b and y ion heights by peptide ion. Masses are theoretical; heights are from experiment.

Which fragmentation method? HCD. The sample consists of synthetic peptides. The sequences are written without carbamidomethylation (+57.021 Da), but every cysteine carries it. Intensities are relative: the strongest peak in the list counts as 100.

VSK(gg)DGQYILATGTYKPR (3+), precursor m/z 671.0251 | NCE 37
	175.119 [11] y1
	187.108 [6] b2
	272.172 [27] y2
	282.169 [3] y4++
	301.151 [4] b5++
	332.692 [5] y5++
	361.203 [6] y6++
	365.180 [4] b6++
	400.267 [14] y3
	411.727 [9] y7++
	447.246 [9] y8++
	503.788 [3] y9++
	544.273 [6] b4
	563.330 [19] y4
	664.378 [17] y5
	721.399 [58] y6
	729.353 [16] b6
	822.447 [82] y7
	892.416 [30] b7
	893.484 [100] y8
	1005.500 [8] b8
	1006.568 [92] y9
	1119.652 [20] y10
	1282.715 [10] y11

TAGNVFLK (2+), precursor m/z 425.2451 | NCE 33
	147.113 [31] y1
	173.092 [43] b2
	230.114 [3] b3
	260.197 [29] y2
	339.203 [4] y6++
	344.156 [4] b4
	407.265 [43] y3
	443.225 [2] b5
	506.334 [12] y4
	620.377 [9] y5
	677.398 [100] y6
	748.435 [40] y7

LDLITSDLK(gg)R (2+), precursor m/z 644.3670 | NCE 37
	175.119 [14] y1
	229.118 [36] b2
	342.202 [23] b3
	417.257 [3] y2
	530.341 [23] y3
	645.368 [8] y4
	732.400 [28] y5
	833.448 [100] y6
	946.532 [33] y7
	1059.616 [10] y8
	1174.643 [7] y9

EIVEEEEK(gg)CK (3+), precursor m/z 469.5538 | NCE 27
	147.113 [14] y1
	243.134 [16] b2
	275.144 [4] y3++
	307.143 [56] y2
	339.666 [5] y4++
	342.202 [5] b3
	404.187 [10] y5++
	468.708 [22] y6++
	471.245 [3] b4
	533.229 [59] y7++
	549.281 [57] y3
	582.764 [100] y8++
	600.288 [4] b5
	639.306 [2] y9++
	678.324 [47] y4
	729.330 [2] b6
	807.367 [48] y5
	858.373 [4] b7
	936.409 [64] y6
	1065.452 [16] y7

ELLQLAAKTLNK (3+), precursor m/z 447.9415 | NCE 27
	147.113 [7] y1
	243.134 [7] b2
	261.156 [7] y2
	302.195 [6] y5++
	337.713 [14] y6++
	373.232 [42] y7++
	374.240 [6] y3
	429.774 [100] y8++
	475.287 [15] y4
	484.792 [67] b9++
	493.803 [69] y9++
	541.334 [1] b10++
	550.345 [90] y10++
	603.382 [8] y5
	606.887 [6] y11++
	674.420 [14] y6
	745.457 [21] y7
	858.541 [17] y8

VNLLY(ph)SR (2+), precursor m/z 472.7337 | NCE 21
	175.119 [2] y1
	214.119 [89] b2
	262.151 [8] y2
	309.636 [2] y4++
	327.203 [38] b3
	366.178 [18] y5++
	423.199 [15] y6++
	440.287 [5] b4
	505.181 [81] y3
	618.265 [83] y4
	683.316 [2] b5
	731.349 [100] y5
	845.392 [23] y6

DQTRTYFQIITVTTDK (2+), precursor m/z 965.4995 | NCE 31
	147.113 [39] y1
	244.093 [11] b2
	262.140 [45] y2
	363.187 [56] y3
	464.235 [98] y4
	501.242 [8] b4
	520.743 [62] b8++
	563.304 [44] y5
	577.285 [51] b9++
	602.289 [5] b5
	633.828 [11] b10++
	664.351 [57] y6
	684.351 [32] b11++
	765.353 [18] b6
	777.435 [25] y7
	784.409 [7] b13++
	843.957 [7] y14++
	890.519 [10] y8
	907.986 [54] y15++
	912.421 [31] b7
	1018.578 [7] y9
	1040.480 [100] b8
	1153.564 [89] b9
	1165.646 [5] y10
	1266.648 [66] b10
	1328.710 [4] y11
	1367.695 [38] b11
	1429.757 [5] y12
	1466.764 [37] b12
	1567.812 [16] b13
	1668.859 [10] b14
	1783.886 [22] b15

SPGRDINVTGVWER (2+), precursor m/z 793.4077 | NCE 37
	175.119 [100] y1
	185.092 [12] b2
	242.114 [8] b3
	304.162 [12] y2
	398.215 [17] b4
	490.241 [21] y3
	499.257 [8] b10++
	513.242 [29] b5
	589.309 [4] y4
	626.326 [4] b6
	646.331 [25] y5
	672.855 [8] y11++
	701.365 [17] y12++
	740.369 [12] b7
	747.378 [46] y6
	749.892 [12] y13++
	839.437 [12] b8
	846.447 [21] y7
	940.485 [4] b9
	960.490 [54] y8
	997.506 [33] b10
	1073.574 [42] y9
	1096.575 [33] b11
	1188.601 [38] y10
	1282.654 [8] b12
	1411.696 [12] b13

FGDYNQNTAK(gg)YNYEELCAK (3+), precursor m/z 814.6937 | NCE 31
	147.113 [18] y1
	205.097 [34] b2
	218.150 [26] y2
	320.124 [87] b3
	378.181 [73] y3
	483.187 [7] b4
	491.265 [44] y4
	597.230 [14] b5
	620.307 [53] y5
	627.281 [3] b10++
	716.332 [20] y10++
	725.289 [14] b6
	749.350 [91] y6
	751.851 [9] y11++
	765.834 [4] b12++
	802.375 [8] y12++
	839.332 [11] b7
	859.396 [6] y13++
	912.413 [100] y7
	940.380 [7] b8
	980.447 [8] y15++
	1011.417 [20] b9
	1026.456 [92] y8
	1148.003 [4] y18++
	1148.484 [8] b18++
	1189.519 [88] y9
	1253.555 [5] b10
	1431.657 [14] y10
	1502.694 [11] y11
	1603.742 [5] y12

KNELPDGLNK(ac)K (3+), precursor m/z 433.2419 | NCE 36
	147.113 [31] y1
	243.145 [26] b2
	317.218 [94] y2
	372.188 [52] b3
	431.261 [100] y3
	485.272 [78] b4
	544.345 [14] y4
	601.367 [51] y5
	716.394 [33] y6
	754.373 [6] b7